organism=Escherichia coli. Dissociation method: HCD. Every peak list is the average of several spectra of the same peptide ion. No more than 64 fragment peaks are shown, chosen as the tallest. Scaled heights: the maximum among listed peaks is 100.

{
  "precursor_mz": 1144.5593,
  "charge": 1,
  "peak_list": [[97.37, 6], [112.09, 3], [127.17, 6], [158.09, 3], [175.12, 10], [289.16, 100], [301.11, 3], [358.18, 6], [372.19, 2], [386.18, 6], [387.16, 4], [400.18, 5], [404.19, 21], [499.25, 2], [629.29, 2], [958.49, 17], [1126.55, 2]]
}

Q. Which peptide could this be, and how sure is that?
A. ADNVVLEN[Deamidated]GGR (99%)

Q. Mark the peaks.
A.
- y1, 175.12
- y3, 289.16
- y4, 404.19
- y9, 958.49
- b3, 301.11
- b4, 400.18
- b5, 499.25
- y4-H2O, 386.18
- y6-NH3, 629.29
- a4, 372.19
- precursor-H2O, 1126.55
- immonium R-NH3, 112.09

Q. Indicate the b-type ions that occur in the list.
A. b3, b4 and b5.

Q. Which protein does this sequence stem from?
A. Antigen 43 (flu, P39180), residues 338 to 348.